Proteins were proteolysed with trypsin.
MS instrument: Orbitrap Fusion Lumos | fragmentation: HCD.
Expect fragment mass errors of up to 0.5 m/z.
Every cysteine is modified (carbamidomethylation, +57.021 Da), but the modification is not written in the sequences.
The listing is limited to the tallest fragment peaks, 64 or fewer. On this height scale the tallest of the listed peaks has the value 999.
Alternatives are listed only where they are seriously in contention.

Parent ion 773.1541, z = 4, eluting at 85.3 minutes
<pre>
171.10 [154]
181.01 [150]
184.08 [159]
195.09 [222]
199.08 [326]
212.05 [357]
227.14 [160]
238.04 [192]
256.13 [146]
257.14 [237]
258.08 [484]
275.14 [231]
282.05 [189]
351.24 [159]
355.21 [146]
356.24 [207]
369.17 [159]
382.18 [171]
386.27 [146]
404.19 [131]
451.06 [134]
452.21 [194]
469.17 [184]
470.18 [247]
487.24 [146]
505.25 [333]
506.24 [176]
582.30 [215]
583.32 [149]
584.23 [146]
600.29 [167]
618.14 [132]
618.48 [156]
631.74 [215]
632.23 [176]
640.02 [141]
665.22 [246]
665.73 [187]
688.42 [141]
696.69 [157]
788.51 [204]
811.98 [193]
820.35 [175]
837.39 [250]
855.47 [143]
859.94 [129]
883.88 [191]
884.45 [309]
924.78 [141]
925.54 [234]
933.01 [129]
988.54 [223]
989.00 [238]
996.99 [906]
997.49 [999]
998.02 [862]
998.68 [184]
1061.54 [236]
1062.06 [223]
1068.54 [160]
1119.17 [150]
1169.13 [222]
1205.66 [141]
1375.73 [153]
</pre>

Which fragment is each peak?
275.14 y2; 404.19 y3; 505.25 y4; 618.48 y5; 788.51 y7; 925.54 y8; 884.45 y15^2; 997.49 y17^2; 665.22 y17^3; 1061.54 y18^2; 811.98 y21^3; 212.05 b2; 487.24 b5; 600.29 b6; 855.47 b9; 257.14 y2-18; 195.09 b2-17; 282.05 b3-17; 382.18 b4-18; 469.17 b5-18; 470.18 b5-17; 582.30 b6-18; 837.39 b9-18; 184.08 a2

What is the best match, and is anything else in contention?
NPSTSLGPTLEPEEVVNRLMHGILTEQK
Probability: 99%

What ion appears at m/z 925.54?
The identity of the m/z 925.54 peak is y8: the last 8 residues (HGILTEQK), charge 1+.

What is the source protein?
Estradiol 17-beta-dehydrogenase 11 (HSD17B11, Q8NBQ5), residues 228 to 255.

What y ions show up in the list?
y2, y3, y4, y5, y7, y8, y15, y17, y18 and y21.

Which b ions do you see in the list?
b2, b5, b6 and b9.